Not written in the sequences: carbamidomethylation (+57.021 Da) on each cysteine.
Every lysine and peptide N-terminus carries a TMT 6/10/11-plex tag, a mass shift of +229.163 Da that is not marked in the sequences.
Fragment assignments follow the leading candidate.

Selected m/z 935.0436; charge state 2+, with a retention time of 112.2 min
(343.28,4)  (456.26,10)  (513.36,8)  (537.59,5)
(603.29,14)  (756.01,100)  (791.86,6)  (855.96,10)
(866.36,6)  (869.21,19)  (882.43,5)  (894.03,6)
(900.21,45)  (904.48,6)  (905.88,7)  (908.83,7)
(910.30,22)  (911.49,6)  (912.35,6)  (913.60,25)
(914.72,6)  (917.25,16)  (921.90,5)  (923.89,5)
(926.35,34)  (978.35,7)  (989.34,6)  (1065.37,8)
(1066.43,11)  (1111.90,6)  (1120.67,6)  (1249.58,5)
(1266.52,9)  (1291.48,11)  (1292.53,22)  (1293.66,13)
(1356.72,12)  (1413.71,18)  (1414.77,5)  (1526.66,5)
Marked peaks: 1356.72 [y13]; 1413.71 [y14]; 1526.66 [y15]; 343.28 [b1]; 456.26 [b2]; 513.36 [b3]; 926.35 [precursor-H2O 2+]; 1414.77 [y14 iso1]
Suggested sequence: LLGPGPAANFLVSVER
Assignment confidence: 0.60

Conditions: Sample origin: Mus musculus. The digest was prepared with trypsin. Method used for fragmentation: CID. Fragments were measured at unit resolution, so match them within 0.5 m/z.